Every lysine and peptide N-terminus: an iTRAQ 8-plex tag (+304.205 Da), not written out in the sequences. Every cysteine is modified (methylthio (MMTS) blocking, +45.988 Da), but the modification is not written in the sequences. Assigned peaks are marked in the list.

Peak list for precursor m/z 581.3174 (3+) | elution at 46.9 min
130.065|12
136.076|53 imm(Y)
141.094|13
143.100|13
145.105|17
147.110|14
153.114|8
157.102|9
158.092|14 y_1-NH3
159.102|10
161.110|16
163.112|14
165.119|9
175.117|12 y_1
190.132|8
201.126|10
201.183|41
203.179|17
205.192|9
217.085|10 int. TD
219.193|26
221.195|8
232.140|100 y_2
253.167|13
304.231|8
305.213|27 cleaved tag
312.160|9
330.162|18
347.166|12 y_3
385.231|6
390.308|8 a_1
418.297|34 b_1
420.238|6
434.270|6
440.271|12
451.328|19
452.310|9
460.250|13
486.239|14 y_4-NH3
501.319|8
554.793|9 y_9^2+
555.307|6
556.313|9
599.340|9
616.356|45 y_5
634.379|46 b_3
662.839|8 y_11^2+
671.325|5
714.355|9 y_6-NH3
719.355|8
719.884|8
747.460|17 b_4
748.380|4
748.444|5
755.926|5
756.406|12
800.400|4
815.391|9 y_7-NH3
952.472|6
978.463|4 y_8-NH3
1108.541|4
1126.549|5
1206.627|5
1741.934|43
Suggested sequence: ITDLYTDLRDGR (very high)
Calculated mass: 1740.9313 Da; From protein: Spectrin beta chain, non-erythrocytic 1 (SPTBN1, Q01082); Species: Homo sapiens; Neutral mass: 1740.930 Da

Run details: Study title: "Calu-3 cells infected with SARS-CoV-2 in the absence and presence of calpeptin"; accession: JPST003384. The origin of the sample is Homo sapiens. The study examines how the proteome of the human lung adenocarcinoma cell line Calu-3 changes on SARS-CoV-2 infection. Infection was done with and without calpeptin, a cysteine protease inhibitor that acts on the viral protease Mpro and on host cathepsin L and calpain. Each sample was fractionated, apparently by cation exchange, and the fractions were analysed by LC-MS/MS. For digestion, trypsin was used. MS instrument: TripleTOF 5600.